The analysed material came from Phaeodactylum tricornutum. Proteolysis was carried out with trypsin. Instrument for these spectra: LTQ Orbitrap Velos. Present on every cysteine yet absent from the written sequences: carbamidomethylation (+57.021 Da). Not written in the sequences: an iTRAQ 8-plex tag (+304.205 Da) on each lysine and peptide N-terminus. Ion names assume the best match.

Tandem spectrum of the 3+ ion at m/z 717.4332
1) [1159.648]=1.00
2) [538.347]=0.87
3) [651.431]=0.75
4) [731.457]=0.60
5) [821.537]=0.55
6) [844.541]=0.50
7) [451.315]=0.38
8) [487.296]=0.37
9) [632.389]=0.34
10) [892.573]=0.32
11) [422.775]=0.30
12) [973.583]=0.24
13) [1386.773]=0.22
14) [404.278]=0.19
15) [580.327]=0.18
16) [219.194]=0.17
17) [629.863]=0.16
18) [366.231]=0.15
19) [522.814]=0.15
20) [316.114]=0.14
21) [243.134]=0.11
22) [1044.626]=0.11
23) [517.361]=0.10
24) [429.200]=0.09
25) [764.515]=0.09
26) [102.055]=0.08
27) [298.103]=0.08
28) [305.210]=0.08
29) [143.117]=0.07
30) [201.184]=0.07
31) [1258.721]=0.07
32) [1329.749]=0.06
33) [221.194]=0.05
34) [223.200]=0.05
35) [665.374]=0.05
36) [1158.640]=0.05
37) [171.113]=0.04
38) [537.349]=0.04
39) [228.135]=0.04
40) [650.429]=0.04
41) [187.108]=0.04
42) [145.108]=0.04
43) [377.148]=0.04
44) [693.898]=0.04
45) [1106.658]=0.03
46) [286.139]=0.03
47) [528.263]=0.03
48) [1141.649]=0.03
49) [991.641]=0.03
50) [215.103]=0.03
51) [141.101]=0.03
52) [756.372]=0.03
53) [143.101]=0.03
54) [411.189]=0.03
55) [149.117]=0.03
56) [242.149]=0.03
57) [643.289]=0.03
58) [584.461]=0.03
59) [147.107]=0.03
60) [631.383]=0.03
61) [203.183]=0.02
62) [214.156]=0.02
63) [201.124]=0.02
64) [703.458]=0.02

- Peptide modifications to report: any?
  None to report.

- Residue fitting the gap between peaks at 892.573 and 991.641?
  The distance between the peaks is 99.068, which fits the residue mass of valine (V), 99.068.

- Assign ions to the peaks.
  102.06 -> immonium E; 143.12 -> int. VA-CO; 171.11 -> int. VA; 187.11 -> int. DV-CO; 201.12 -> int. LS; 215.10 -> int. DV; 228.14 -> int. VAG; 242.15 -> int. AGI; 243.13 -> int. LE; 286.14 -> int. ADV; 298.10 -> int. EAD-H2O; 305.21 -> tag ion; 316.11 -> int. EAD; 404.28 -> b1; 451.32 -> y1; 517.36 -> b2; 538.35 -> y2; 632.39 -> b3; 651.43 -> y3; 703.46 -> a4; 731.46 -> b4; 764.52 -> y4; 821.54 -> y5; 844.54 -> b5; 892.57 -> y6; 973.58 -> b6; 991.64 -> y7; 1044.63 -> b7; 1106.66 -> y8; 1159.65 -> b8; 1258.72 -> b9; 1329.75 -> b10; 1386.77 -> b11

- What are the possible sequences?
  VLDVLEADVAGILSK, probability 99%

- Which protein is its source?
  Uncharacterized protein (PHATRDRAFT_42758, B7FPF6), residues 659 to 673.

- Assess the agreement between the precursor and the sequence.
  m/z (calc) = 717.4346; error = -1.9 ppm.

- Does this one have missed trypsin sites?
  None were missed.

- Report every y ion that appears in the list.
  y1, y2, y3, y4, y5, y6, y7 and y8.